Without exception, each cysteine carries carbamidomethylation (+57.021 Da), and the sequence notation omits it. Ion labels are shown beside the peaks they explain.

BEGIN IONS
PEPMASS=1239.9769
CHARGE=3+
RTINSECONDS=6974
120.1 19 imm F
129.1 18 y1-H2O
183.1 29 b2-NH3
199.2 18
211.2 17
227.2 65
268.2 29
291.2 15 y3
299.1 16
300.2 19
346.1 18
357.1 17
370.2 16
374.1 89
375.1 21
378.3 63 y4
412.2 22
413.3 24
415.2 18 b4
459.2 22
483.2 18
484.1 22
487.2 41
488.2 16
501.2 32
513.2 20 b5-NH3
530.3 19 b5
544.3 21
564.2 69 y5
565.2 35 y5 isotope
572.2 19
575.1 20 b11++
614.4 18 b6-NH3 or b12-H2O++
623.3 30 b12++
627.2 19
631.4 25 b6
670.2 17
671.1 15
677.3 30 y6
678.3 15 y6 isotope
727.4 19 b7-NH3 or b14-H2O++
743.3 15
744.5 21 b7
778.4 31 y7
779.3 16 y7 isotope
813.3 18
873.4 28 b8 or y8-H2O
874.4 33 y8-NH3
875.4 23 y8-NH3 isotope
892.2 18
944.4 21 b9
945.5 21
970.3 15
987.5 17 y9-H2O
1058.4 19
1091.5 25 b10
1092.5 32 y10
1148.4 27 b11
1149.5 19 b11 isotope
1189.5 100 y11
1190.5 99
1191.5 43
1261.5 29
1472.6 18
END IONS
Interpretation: KASQN(+0.98)TIEAFGPLLPEFLGGSADLAPSNLTLWSGSK
Chance of being right: 65%
Other candidates: KASQ(+0.98)NTIEAFGPLLPEFLGGSADLAPSNLTLWSGSK (20%)

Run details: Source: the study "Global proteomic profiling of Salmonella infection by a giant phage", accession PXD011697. The sample originates from Salmonella phage SPN3US. Experimental condition: material: cells; medium: M9CA medium with glucose. The protease here was trypsin. The instrument used was Orbitrap Fusion Lumos. The fragment scans are low resolution (about ±0.5 m/z).